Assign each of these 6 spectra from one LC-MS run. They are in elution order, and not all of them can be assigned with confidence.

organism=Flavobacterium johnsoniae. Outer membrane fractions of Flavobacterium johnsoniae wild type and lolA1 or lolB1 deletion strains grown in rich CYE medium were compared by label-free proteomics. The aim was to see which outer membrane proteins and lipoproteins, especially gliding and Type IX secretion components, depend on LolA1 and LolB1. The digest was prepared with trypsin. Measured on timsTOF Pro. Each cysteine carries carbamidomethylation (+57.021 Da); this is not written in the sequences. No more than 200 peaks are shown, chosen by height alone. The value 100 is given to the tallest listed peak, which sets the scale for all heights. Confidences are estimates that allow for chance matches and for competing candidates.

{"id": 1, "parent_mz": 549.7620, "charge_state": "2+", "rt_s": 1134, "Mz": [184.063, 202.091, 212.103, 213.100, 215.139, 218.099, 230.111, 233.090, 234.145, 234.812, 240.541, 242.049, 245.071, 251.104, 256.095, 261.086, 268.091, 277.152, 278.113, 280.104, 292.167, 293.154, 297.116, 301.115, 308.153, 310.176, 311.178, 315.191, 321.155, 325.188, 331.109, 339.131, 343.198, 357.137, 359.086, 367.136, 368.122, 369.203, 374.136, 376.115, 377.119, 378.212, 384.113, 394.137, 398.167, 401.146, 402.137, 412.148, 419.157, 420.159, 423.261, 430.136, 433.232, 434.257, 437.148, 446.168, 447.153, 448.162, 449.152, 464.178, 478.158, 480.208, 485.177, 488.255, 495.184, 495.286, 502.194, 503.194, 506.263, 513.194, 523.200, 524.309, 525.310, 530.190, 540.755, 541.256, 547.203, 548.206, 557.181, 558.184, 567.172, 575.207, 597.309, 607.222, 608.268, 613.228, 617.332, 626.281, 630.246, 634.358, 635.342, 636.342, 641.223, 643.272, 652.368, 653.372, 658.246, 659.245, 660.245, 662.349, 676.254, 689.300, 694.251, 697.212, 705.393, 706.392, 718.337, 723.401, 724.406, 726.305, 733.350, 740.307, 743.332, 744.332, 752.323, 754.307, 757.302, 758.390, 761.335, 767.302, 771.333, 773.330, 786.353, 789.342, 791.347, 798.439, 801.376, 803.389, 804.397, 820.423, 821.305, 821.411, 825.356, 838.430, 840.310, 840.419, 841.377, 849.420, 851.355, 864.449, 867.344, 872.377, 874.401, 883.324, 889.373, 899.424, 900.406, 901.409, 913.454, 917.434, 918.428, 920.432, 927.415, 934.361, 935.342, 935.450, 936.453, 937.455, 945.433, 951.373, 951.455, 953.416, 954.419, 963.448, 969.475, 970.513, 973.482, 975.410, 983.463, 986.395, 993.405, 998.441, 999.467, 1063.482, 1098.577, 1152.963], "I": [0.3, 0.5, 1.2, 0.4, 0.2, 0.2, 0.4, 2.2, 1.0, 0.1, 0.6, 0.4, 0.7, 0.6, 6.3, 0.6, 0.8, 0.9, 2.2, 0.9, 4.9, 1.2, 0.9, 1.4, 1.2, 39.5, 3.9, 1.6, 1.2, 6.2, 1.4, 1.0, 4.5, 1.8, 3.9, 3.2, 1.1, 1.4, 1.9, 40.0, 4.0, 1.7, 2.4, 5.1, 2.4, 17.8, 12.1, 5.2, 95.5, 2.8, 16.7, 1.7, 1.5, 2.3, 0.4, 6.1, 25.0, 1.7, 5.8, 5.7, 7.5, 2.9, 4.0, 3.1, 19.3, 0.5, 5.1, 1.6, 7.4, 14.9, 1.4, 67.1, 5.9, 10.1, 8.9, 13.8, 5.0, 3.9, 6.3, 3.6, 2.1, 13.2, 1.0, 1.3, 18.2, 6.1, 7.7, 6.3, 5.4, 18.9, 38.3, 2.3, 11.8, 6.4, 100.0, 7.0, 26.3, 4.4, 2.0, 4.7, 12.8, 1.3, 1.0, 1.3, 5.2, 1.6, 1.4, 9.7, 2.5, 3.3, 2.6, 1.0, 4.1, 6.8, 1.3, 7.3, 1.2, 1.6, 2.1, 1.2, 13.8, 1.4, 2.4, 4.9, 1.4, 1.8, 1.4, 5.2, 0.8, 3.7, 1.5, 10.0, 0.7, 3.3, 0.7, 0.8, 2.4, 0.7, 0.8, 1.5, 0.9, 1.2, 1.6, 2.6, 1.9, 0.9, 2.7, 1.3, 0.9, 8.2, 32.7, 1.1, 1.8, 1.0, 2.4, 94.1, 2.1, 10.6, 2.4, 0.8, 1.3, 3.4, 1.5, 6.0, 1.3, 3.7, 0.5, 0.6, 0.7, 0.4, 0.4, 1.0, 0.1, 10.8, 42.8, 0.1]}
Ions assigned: 310.18 y2 | 423.26 y3 | 524.31 y4 | 652.37 y5 | 723.40 y6 | 838.43 y7 | 935.45 y8 | 261.09 b2 | 376.12 b3 | 447.15 b4 | 575.21 b5 | 676.25 b6 | 789.34 b7 | 292.17 y2-18 | 293.15 y2-17 | 634.36 y5-18 | 635.34 y5-17 | 705.39 y6-18 | 820.42 y7-18 | 821.41 y7-17 | 917.43 y8-18 | 918.43 y8-17 | 658.25 b6-18 | 771.33 b7-18 | 233.09 a2 | 419.16 a4 | 540.76 parent-18^2 | 215.14 internal TI | 325.19 internal QTI-18 | 343.20 internal QTI | 412.15 internal D[Dehydrated]DAQ | 506.26 internal QTIY | 311.18 y2 iso1 | 377.12 b3 iso1 | 420.16 a4 iso1 | 525.31 y4 iso1 | 636.34 y5-17 iso1 | 653.37 y5 iso1 | 659.25 b6-18 iso1 | 660.25 b6-18 iso2 | 706.39 y6-18 iso1 | 724.41 y6 iso1 | 936.45 y8 iso1
Proposed peptide: YD[Dehydrated]DAQTIYK (favoured, 80%) or YDD[Dehydrated]AQTIYK (outside chance, 10%)
Protein match: Starch-binding associating with outer membrane (SAMN05444388_103394, A0A1M5LA70) | Protein's organism: Flavobacterium johnsoniae

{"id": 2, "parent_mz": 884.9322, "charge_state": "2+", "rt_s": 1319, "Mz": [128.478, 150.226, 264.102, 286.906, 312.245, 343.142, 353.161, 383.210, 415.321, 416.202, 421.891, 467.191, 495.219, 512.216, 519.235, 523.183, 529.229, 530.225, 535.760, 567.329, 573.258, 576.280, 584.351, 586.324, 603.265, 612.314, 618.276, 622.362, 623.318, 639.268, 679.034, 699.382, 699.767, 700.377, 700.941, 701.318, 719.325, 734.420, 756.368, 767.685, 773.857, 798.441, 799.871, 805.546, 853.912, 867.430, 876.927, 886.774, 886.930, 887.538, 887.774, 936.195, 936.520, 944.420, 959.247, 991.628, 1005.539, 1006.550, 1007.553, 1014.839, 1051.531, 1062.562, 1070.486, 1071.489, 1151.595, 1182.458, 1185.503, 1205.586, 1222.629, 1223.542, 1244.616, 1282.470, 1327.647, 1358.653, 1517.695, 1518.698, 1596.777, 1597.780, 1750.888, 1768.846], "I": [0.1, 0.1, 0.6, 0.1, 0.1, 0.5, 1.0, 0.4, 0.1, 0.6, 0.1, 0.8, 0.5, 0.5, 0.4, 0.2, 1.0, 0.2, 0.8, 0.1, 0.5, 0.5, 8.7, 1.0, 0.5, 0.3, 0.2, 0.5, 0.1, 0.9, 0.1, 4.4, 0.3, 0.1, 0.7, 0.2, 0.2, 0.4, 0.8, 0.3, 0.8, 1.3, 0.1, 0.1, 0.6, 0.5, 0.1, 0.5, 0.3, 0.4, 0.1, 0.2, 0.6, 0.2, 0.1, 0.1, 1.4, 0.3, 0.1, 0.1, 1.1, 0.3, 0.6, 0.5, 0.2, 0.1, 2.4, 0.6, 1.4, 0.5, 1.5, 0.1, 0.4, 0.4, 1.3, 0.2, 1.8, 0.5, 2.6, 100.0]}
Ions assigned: 584.35 y5 | 699.38 y6 | 798.44 y7 | 1151.60 y10 | 1222.63 y11 | 1596.78 y15 | 618.28 b7 | 719.33 b8 | 1070.49 b11 | 1185.50 b12 | 567.33 y5-17 | 1205.59 y11-17 | 529.23 b6-18 | 701.32 b8-18 | 1768.85 parent | 1071.49 b11 iso1 | 1597.78 y15 iso1
Proposed peptide: ATSTADATDHVDPAQLR (probable, 90%)
Modifications: none | Molecular formula: C72H117N23O29 | Calculated monoisotopic mass: 1767.8388 Da | Matched intensity: 81% | Bonds covered: 7 of 16

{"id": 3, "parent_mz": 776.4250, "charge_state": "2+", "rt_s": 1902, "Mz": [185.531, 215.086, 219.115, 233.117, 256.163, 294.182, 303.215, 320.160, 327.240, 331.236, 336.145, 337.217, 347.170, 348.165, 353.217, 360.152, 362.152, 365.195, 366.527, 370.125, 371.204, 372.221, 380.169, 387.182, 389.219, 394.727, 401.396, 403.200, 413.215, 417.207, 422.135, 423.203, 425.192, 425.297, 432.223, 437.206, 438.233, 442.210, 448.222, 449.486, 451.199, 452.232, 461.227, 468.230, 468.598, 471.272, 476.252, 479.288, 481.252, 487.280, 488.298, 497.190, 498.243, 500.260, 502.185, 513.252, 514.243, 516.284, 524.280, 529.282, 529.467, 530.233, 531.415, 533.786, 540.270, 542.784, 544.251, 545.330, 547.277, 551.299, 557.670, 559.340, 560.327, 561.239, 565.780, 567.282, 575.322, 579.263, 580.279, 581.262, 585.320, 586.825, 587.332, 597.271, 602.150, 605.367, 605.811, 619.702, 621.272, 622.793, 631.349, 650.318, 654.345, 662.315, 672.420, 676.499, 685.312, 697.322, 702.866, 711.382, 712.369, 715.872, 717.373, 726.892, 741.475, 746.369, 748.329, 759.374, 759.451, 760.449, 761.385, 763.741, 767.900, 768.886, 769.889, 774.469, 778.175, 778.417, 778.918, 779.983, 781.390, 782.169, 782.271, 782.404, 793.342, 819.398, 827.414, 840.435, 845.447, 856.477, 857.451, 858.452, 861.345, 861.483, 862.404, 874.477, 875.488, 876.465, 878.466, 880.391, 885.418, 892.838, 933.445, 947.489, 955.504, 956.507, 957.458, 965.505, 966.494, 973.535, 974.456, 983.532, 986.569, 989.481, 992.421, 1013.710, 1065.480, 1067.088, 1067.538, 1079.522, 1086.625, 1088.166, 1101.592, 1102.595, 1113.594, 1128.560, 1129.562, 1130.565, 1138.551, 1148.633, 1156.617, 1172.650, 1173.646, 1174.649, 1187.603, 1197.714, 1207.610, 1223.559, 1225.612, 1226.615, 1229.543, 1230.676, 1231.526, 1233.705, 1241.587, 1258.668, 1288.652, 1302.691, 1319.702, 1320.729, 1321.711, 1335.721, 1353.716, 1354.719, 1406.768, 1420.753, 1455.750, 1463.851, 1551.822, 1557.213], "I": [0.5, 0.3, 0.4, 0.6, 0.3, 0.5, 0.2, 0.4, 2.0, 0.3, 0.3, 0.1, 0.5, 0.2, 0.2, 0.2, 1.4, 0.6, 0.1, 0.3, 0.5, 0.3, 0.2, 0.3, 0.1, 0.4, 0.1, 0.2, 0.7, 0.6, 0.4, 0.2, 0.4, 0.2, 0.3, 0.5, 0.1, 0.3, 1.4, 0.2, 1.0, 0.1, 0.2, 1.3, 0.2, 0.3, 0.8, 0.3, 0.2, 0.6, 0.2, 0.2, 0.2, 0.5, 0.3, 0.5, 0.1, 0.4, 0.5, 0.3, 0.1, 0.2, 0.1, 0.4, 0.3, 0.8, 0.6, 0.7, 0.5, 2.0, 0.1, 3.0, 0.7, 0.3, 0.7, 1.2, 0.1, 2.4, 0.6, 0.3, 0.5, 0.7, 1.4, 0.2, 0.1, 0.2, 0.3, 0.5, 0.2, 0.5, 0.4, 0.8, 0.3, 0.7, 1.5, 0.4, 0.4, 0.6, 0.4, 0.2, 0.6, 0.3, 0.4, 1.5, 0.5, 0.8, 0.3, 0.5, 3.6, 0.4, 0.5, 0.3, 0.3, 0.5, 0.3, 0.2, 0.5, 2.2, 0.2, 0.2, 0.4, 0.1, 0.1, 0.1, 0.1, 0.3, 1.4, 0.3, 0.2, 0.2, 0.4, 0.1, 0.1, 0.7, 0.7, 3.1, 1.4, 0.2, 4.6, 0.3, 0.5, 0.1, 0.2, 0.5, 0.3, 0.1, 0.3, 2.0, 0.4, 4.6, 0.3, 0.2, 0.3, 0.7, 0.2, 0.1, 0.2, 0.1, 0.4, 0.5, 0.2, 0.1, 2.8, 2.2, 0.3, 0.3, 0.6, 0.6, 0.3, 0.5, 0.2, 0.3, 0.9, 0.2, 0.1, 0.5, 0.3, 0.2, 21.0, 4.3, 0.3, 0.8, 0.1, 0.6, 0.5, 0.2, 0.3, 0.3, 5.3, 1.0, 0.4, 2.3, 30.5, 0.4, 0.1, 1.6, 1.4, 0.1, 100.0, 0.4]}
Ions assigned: 294.18 y2 | 567.28 y5 | 878.47 y8 | 965.51 y9 | 1128.56 y10 | 1225.61 y11 | 1353.72 y12 | 726.89 y13^2 | 327.24 b3 | 1258.67 b12 | 947.49 y9-18 | 1207.61 y11-18 | 1335.72 y12-18 | 585.32 b11-18^2 | 1230.68 a12 | 767.90 parent-17^2 | 389.22 internal KPY | 476.25 internal KPYS | 1226.62 y11 iso1 | 1354.72 y12 iso1
Proposed peptide: VVKPYSPTISDAFK (probable, 90%)
Modifications: none | Molecular formula: C73H114N16O21 | Calculated monoisotopic mass: 1550.8344 Da | Matched intensity: 27% | Bonds covered: 8 of 13 | Protein match: TonB-dependent receptor (SAMN05444388_10613, A0A1M5PR17) | Protein's organism: Flavobacterium johnsoniae

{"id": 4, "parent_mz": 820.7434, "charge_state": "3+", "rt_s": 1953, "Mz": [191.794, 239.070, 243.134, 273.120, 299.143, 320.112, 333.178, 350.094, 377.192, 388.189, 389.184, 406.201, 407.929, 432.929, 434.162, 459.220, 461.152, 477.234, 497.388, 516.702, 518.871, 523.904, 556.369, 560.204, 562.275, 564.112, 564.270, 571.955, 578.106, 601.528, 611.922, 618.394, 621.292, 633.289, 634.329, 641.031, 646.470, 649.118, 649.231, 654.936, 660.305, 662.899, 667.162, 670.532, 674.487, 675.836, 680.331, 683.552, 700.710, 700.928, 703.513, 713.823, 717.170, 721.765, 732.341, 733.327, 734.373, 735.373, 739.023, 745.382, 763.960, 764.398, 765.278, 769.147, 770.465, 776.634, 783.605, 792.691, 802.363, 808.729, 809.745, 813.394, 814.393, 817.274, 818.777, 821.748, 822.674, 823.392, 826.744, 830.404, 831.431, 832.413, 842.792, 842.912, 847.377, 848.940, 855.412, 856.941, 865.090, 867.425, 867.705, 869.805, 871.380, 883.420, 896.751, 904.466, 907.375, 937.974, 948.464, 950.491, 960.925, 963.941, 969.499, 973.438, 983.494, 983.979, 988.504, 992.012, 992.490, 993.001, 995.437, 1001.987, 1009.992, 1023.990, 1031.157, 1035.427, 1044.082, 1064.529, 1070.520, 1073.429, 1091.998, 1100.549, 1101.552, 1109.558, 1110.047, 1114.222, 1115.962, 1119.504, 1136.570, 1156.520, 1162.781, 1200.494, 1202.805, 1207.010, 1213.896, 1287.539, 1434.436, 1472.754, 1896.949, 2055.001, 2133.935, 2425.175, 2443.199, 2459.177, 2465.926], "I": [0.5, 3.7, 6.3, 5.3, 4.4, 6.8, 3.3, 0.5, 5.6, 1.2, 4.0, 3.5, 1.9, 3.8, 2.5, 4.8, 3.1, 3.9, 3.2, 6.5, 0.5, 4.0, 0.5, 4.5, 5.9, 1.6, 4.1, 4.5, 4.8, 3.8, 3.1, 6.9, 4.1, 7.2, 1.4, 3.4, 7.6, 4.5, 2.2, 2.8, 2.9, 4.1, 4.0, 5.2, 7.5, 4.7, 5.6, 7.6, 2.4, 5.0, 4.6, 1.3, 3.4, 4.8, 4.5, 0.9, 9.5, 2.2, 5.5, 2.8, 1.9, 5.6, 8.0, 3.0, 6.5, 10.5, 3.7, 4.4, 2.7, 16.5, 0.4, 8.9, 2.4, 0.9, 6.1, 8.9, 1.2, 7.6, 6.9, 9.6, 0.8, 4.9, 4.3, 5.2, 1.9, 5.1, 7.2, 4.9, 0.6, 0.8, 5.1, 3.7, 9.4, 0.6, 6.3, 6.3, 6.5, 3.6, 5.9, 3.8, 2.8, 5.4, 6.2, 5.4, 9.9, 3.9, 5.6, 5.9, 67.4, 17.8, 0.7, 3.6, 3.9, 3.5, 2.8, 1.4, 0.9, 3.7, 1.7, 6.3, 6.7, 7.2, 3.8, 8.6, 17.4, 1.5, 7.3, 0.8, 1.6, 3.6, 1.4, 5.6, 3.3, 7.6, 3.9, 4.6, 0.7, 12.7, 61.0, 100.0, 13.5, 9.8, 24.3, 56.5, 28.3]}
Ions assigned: none
Proposed peptide: unassigned

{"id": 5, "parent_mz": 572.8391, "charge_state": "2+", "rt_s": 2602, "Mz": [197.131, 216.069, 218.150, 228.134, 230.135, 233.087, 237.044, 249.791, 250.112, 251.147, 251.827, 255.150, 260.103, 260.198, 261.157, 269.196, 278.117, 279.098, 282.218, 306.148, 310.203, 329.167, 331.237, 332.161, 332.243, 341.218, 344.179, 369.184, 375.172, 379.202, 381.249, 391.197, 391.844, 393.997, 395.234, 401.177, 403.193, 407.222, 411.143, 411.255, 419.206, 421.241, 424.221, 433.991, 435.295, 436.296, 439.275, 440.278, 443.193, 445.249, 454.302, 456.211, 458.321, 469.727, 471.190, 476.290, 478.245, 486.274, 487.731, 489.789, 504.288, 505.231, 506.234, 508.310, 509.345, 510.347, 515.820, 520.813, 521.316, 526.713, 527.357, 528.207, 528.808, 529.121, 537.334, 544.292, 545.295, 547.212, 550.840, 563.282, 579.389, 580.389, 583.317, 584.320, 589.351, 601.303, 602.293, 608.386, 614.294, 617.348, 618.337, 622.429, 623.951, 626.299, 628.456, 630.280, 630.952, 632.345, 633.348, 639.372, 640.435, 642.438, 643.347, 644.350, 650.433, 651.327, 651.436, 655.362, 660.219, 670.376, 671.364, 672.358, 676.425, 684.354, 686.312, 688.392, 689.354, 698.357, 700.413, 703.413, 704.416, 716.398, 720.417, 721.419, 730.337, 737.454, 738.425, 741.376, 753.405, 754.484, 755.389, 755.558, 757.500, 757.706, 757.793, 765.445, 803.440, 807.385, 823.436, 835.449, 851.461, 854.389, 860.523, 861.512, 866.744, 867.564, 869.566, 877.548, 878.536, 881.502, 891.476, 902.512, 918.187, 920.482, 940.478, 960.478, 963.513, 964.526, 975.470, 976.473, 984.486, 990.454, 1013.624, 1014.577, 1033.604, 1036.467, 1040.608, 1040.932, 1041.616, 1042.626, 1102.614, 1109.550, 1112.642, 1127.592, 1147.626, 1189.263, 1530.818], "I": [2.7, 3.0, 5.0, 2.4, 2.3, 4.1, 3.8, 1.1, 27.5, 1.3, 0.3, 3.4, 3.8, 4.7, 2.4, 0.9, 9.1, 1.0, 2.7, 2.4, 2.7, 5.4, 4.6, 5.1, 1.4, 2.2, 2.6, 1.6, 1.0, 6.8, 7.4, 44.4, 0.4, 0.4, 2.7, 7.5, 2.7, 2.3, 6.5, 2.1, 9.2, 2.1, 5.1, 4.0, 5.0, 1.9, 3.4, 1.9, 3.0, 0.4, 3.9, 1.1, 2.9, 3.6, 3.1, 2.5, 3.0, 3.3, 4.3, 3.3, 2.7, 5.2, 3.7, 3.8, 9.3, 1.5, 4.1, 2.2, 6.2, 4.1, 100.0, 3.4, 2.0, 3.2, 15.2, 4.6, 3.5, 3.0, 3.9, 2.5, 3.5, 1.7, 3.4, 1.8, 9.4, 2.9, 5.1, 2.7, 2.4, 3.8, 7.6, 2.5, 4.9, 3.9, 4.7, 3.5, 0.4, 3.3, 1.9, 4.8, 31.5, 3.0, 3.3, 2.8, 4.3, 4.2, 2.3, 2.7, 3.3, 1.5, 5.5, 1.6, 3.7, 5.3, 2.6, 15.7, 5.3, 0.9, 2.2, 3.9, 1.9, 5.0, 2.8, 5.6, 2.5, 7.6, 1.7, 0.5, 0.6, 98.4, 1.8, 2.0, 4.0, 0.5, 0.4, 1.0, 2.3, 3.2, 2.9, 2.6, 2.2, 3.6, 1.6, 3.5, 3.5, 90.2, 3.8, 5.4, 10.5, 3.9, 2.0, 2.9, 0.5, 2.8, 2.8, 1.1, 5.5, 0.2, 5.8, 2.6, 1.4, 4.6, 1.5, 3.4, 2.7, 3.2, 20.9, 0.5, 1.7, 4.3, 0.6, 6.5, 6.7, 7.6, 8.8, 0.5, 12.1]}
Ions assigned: 218.15 y2 | 331.24 y3 | 527.36 y5 | 640.44 y6 | 754.48 y7 | 867.56 y8 | 515.82 y9^2 | 278.12 b2 | 391.20 b3 | 505.23 b4 | 618.34 b5 | 737.45 y7-17 | 1013.62 y9-17 | 260.10 b2-18 | 601.30 b5-17 | 698.36 b6-17 | 228.13 internal LN | 341.22 internal LNI | 381.25 internal PVLA | 332.24 y3 iso1 | 506.23 b4 iso1
Proposed peptide: NYLNIPVLAK (probable, 95%)
Modifications: none | Molecular formula: C54H89N13O14 | Calculated monoisotopic mass: 1143.6652 Da | Matched intensity: 43% | Bonds covered: 7 of 9 | Protein match: Outer membrane protein beta-barrel domain-containing protein (Fjoh_0125, A5FNR0) | Protein's organism: Flavobacterium johnsoniae

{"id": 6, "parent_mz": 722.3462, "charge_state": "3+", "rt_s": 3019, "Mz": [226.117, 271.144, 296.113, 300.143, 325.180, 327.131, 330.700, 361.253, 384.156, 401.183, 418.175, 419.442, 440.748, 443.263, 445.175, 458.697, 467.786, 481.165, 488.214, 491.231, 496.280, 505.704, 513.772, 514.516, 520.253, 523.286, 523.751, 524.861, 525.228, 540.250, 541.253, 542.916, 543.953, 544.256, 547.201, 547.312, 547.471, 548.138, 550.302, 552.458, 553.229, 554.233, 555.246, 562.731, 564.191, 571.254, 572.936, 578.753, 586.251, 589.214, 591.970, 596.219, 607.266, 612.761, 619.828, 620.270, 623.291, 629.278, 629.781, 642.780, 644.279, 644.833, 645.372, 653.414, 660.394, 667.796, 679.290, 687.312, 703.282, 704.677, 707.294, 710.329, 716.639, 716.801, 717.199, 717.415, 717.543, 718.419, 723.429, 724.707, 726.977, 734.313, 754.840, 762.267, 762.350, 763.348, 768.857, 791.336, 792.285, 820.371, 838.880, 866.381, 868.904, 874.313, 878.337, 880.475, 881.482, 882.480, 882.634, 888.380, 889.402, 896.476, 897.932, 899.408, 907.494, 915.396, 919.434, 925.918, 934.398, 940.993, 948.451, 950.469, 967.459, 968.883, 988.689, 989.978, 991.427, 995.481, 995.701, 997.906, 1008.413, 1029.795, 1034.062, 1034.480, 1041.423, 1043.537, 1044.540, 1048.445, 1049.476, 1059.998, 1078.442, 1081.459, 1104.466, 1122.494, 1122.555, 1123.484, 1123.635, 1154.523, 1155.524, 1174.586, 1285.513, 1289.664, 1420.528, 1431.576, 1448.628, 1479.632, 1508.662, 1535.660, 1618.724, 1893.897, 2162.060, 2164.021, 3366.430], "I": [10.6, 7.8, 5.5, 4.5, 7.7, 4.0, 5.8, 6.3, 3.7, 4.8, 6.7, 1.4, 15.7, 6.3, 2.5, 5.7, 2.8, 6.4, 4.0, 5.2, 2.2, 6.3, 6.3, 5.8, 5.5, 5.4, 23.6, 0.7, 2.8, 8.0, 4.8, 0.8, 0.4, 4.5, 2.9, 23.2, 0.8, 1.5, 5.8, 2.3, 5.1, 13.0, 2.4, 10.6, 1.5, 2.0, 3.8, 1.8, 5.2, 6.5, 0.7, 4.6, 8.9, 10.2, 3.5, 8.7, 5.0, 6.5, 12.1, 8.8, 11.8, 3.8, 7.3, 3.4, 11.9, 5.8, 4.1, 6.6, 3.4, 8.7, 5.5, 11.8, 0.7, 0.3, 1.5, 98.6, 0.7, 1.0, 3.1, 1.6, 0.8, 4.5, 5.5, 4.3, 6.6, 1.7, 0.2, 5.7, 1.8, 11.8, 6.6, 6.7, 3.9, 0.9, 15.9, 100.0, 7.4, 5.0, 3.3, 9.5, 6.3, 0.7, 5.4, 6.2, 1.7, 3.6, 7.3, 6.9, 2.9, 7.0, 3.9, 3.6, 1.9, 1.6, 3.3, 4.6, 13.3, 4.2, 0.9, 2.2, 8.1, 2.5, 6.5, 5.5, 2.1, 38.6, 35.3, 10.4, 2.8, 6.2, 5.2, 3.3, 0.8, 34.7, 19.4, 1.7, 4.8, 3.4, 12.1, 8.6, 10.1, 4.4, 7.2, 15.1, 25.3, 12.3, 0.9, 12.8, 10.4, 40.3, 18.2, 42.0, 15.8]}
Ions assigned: 361.25 y3 | 547.31 y5 | 660.39 y6 | 330.70 y6^2 | 717.42 y7 | 880.48 y8 | 440.75 y8^2 | 1043.54 y9 | 1174.59 y10 | 271.14 b3 | 991.43 b10 | 1122.49 b11 | 1448.63 b13 | 1618.72 b15 | 513.77 y9-17^2 | 838.88 y15-18^2 | 889.40 y16-18^2 | 1104.47 b11-18 | 1431.58 b13-17 | 384.16 internal YYG | 718.42 y7 iso1 | 881.48 y8 iso1 | 882.48 y8 iso2 | 1044.54 y9 iso1
Proposed peptide: GNVVTNPGDLMYYGIDATIK plus an aluminium ion in place of three protons (+23.958 Da), site not determined (uncertain, 40%)